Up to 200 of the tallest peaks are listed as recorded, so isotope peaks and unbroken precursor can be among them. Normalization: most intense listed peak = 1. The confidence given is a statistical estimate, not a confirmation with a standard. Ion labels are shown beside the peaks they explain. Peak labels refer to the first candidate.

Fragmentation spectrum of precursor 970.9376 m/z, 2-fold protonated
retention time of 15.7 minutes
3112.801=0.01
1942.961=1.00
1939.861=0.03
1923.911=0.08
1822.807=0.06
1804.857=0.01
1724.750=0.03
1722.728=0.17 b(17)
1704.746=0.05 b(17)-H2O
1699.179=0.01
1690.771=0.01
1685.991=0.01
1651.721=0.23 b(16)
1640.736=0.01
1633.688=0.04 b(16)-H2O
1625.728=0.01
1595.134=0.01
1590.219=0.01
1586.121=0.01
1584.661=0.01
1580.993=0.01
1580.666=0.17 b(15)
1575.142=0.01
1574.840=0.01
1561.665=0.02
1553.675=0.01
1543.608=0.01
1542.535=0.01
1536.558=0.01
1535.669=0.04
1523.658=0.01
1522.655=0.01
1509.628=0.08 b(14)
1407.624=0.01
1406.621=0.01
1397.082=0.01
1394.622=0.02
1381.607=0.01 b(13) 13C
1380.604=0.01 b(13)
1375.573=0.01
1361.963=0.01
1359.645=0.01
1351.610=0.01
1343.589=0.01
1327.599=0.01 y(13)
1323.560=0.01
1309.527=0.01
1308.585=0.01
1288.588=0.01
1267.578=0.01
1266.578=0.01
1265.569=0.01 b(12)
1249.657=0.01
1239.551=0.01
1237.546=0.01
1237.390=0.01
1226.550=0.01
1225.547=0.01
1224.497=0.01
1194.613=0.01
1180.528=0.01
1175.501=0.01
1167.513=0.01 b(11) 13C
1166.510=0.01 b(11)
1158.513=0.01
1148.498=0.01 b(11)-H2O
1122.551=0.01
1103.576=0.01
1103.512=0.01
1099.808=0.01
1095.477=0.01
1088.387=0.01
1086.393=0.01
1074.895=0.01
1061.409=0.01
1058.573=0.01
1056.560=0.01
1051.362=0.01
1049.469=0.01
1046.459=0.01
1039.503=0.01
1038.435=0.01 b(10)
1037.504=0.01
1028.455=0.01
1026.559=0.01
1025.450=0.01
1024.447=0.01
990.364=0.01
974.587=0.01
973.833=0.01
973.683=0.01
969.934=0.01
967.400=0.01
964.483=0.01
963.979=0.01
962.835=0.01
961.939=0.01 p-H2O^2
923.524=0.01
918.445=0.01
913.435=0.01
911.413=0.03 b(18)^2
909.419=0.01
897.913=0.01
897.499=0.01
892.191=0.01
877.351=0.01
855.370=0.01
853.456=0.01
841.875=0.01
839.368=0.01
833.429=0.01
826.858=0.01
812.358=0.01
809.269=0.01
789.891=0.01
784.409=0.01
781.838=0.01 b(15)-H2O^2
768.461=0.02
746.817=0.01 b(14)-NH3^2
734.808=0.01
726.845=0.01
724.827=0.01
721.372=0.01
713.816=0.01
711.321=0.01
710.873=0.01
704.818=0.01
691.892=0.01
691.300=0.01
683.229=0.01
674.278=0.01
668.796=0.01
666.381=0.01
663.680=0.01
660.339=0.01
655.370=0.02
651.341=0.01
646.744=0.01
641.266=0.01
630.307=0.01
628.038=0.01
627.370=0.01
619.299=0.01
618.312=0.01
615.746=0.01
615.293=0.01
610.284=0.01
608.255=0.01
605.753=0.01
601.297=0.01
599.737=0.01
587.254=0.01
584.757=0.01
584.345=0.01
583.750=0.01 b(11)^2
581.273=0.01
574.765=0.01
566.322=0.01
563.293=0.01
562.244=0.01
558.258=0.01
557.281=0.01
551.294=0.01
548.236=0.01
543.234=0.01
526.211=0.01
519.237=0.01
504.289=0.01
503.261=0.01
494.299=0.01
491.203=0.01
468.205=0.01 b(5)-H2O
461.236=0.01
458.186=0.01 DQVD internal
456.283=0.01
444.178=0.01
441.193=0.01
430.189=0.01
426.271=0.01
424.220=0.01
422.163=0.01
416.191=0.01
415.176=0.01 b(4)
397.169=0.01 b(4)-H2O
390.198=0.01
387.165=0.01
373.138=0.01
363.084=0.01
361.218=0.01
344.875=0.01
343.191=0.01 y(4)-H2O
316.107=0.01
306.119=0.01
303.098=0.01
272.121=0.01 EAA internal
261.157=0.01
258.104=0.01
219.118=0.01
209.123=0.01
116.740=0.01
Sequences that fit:
1. ADDIAQTHADQVDEAAAVT: 0.90
Modified residues: none | Calculated monoisotopic mass: 1939.8759 Da | Mass error: -7.9 ppm | Explained intensity: 31% | Protein: Methyl-accepting chemotaxis protein McpR, putative (CC_2810, Q9A4M0) | Observed mass: 1939.861 Da | Cleavage: one end was not made by the enzyme | Residues whose order the peaks leave open: A1-I4, A5-Q6, T7-D10

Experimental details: The peptides result from digestion with trypsin. Instrument: timsTOF Pro.